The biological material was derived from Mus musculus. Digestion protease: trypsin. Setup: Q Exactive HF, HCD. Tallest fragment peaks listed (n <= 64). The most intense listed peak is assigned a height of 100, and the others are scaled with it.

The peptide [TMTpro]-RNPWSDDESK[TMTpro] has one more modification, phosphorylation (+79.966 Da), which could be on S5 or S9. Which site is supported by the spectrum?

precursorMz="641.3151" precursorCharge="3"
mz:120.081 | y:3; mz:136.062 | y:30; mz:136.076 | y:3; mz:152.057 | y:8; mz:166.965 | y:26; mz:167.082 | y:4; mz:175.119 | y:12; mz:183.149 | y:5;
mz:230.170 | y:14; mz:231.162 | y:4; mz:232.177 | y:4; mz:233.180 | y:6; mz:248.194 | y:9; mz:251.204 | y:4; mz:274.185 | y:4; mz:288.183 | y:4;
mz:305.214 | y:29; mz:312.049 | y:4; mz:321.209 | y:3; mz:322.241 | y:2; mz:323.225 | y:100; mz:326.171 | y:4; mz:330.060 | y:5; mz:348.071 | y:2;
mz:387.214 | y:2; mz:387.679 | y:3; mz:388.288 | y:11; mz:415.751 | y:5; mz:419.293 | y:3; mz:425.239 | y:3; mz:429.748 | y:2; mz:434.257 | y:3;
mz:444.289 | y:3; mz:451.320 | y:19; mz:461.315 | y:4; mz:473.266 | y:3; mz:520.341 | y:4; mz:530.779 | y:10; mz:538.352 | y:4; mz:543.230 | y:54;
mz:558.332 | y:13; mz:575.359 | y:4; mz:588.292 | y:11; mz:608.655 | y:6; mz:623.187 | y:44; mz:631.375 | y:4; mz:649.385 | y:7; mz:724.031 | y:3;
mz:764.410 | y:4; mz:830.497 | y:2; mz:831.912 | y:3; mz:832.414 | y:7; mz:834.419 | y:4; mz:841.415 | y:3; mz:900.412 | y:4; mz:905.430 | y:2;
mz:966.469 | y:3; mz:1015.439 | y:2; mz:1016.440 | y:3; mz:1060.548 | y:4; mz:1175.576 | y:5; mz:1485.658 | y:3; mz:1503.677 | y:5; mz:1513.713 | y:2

The modification is assigned to S9: [TMTpro]-RNPWSDDES[Phospho]K[TMTpro]. A modification at S9 accounts for b6^2 at 530.779, b7^2 at 588.292 and b7 at 1175.576, whereas one at S5 does not.

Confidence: 0.99
Fragment annotation:
whole tag	305.21
y1	451.32
b2-NH3	558.33
b7^2	588.29
b6^2	530.78
y3-H3PO4	649.39
precursor-H3PO4^3	608.66
b7	1175.58
y2-H3PO4	520.34
b1^2	231.16
b2	575.36
y4-H3PO4	764.41
b2^2	288.18
b6	1060.55
b1	461.32
y6-H3PO4	966.47
b5^2	473.27
b4^2	429.75